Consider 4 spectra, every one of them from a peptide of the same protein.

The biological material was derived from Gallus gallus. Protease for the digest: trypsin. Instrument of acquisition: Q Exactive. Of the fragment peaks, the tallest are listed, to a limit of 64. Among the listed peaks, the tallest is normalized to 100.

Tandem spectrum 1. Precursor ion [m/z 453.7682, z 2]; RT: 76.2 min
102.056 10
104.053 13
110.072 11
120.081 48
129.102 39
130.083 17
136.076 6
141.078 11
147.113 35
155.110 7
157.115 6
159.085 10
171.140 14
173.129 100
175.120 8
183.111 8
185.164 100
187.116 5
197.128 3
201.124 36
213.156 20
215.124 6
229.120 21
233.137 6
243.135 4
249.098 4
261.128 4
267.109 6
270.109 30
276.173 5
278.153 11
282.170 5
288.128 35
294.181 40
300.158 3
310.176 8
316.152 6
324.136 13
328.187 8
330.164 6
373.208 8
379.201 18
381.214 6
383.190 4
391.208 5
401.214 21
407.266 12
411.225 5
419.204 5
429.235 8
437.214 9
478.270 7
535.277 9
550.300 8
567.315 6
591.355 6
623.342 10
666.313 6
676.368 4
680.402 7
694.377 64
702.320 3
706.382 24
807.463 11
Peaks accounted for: 147.113 [y1]; 294.181 [y2]; 407.266 [y3]; 623.342 [y5]; 694.377 [y6]; 807.463 [y7]; 129.102 [y1-18]; 676.368 [y6-18]; 185.164 [a2]; 330.164 [int SEI]; 102.056 [imm. E]; 120.081 [imm. F]
Assignment: VIASEIFK (confident, 99%)
Probable second peptide in the scan: SLDLVTMK [z=2] - 201.124 [b2]; 278.153 [y2]; 316.152 [b3]; 379.201 [y3]; 429.235 [b4]; 478.270 [y4]; 591.355 [y5]; 706.382 [y6]

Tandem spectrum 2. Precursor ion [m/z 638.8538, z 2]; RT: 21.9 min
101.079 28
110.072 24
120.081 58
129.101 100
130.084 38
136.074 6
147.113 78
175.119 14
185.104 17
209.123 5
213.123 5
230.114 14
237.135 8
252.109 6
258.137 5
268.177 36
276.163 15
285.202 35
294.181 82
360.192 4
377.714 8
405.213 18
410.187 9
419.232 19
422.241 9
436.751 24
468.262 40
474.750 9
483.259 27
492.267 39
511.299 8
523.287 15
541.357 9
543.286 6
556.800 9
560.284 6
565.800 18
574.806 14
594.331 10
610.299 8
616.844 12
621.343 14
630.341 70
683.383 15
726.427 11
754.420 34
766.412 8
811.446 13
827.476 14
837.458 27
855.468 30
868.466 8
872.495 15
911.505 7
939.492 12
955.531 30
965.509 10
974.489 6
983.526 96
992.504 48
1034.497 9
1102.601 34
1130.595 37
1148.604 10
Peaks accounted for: 147.113 [y1]; 294.181 [y2]; 422.241 [y3]; 523.287 [y4]; 766.412 [y7]; 992.504 [y9]; 1148.604 [y10]; 574.806 [y10^2]; 285.202 [b2]; 511.299 [b4]; 683.383 [b6]; 754.420 [b7]; 377.714 [b7^2]; 855.468 [b8]; 983.526 [b9]; 492.267 [b9^2]; 1130.595 [b10]; 565.800 [b10^2]; 129.101 [y1-18]; 130.084 [y1-17]; 405.213 [y3-17]; 974.489 [y9-18]; 268.177 [b2-17]; 837.458 [b8-18]; 419.232 [b8-18^2]; 965.509 [b9-18]; 483.259 [b9-18^2]; 556.800 [b10-18^2]; 726.427 [a7]; 827.476 [a8]; 955.531 [a9]; 1102.601 [a10]; 630.341 [p-17^2]; 230.114 [int TQ]; 120.081 [imm. F]
Assignment: KRPETAATQFK (confident, 99%)

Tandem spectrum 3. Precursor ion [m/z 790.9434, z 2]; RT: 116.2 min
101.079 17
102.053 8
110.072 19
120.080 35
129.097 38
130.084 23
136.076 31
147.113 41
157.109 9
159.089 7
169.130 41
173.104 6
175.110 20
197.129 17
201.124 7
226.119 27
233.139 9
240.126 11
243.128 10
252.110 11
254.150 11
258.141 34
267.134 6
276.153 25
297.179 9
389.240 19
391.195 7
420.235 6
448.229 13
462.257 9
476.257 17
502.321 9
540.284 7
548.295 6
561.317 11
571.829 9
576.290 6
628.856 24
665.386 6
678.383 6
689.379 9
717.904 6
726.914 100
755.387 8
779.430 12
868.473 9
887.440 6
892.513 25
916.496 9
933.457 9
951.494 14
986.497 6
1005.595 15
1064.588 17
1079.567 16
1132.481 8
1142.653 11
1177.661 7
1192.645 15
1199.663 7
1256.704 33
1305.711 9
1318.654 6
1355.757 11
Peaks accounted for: 147.113 [y1]; 276.153 [y2]; 389.240 [y3]; 502.321 [y4]; 665.386 [y5]; 779.430 [y6]; 892.513 [y7]; 1005.595 [y8]; 1142.653 [y9]; 571.829 [y9^2]; 1199.663 [y10]; 1256.704 [y11]; 628.856 [y11^2]; 1355.757 [y12]; 678.383 [y12^2]; 726.914 [y13^2]; 226.119 [b3]; 576.290 [b7]; 689.379 [b8]; 916.496 [b10]; 1079.567 [b11]; 540.284 [b11^2]; 1192.645 [b12]; 1305.711 [b13]; 717.904 [b14^2]; 130.084 [y1-17]; 258.141 [y2-18]; 548.295 [a7]; 197.129 [int PV]; 252.110 [int GGH]; 254.150 [int PVG]; 391.195 [int LNY]; 448.229 [int PVGGH]; 561.317 [int PVGGHI]; 110.072 [imm. H]; 136.076 [imm. Y]
Assignment: GAPVGGHILNYLLEK (confident, 99%)

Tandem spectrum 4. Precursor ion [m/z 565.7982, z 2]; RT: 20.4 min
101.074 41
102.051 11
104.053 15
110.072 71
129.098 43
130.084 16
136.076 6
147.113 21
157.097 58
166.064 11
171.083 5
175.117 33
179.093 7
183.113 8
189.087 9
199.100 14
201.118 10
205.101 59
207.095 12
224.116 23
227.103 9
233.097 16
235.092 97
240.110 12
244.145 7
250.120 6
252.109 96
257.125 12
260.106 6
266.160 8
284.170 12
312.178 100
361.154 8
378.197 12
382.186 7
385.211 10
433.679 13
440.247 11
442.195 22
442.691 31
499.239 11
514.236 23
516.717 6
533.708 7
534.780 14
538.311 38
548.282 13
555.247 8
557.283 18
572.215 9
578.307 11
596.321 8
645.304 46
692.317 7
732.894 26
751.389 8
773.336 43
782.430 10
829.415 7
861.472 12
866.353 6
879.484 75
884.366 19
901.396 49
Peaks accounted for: 147.113 [y1]; 284.170 [y2]; 782.430 [y6]; 879.484 [y7]; 440.247 [y7^2]; 252.109 [b2]; 130.084 [y1-17]; 266.160 [y2-18]; 861.472 [y7-18]; 829.415 [b7-18]; 224.116 [a2]; 557.283 [p-17^2]; 382.186 [int PHF]; 596.321 [int PHFLT]; 110.072 [imm. H]
Assignment: NHPHFLTHK (probable, 95%)

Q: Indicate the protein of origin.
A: Unconventional myosin-Ic (MYO1C, Q5ZLA6).

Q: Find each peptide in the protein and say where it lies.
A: GAPVGGHILNYLLEK (175-189), NHPHFLTHK (484-492), KRPETAATQFK (560-570), VIASEIFK (840-847).

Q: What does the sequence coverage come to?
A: 43 of its 1028 residues (4%).